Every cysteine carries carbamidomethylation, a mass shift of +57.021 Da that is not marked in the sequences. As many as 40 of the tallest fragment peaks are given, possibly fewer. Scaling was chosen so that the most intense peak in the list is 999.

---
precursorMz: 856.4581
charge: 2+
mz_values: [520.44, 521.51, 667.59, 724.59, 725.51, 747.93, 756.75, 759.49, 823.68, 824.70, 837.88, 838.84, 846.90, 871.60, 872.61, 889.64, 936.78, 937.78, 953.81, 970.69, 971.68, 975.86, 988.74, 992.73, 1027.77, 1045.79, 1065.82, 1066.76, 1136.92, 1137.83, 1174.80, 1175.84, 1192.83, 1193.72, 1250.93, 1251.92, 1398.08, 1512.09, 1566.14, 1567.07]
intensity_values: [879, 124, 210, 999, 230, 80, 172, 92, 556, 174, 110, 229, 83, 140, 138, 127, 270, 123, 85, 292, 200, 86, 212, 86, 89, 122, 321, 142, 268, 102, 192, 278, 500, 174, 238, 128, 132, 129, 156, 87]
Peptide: TVNFNAEIVGFPYIK
Confidence in the match: 0.99
Mods: none | Elemental formula: C82H122N18O22 | Theoretical neutral mass: 1710.8981 Da | Neutral mass: 1710.902 Da
Labelled peaks: {"y4": 520.44, "y5": 667.59, "y6": 724.59, "y7": 823.68, "y8": 936.78, "y9": 1065.82, "y10": 1136.92, "y11": 1250.93, "y12": 1398.08, "y13": 1512.09, "y13 2+": 756.75, "b8": 889.64, "b9": 988.74, "b10": 1045.79, "b11": 1192.83, "b14": 1566.14, "b7-NH3": 759.49, "b8-H2O": 871.60, "b9-H2O": 970.69, "b10-H2O": 1027.77, "b11-H2O": 1174.80, "b11-NH3": 1175.84, "y4 iso1": 521.51, "y6 iso1": 725.51, "y7 iso1": 824.70, "y8 iso1": 937.78, "y9 iso1": 1066.76, "y10 iso1": 1137.83, "b11 iso1": 1193.72, "y11 iso1": 1251.92, "b14 iso1": 1567.07}

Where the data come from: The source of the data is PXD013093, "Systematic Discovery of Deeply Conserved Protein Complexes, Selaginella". The origin of the sample is Selaginella moellendorffii. Sample conditions: run type: fraction series; material: green tissue; extract: native protein extract, size exclusion chromatography; fraction: SEC fraction 30. The peptides result from digestion with trypsin. Recorded on Orbitrap Fusion Lumos. The fragment scans are low resolution (about ±0.5 m/z).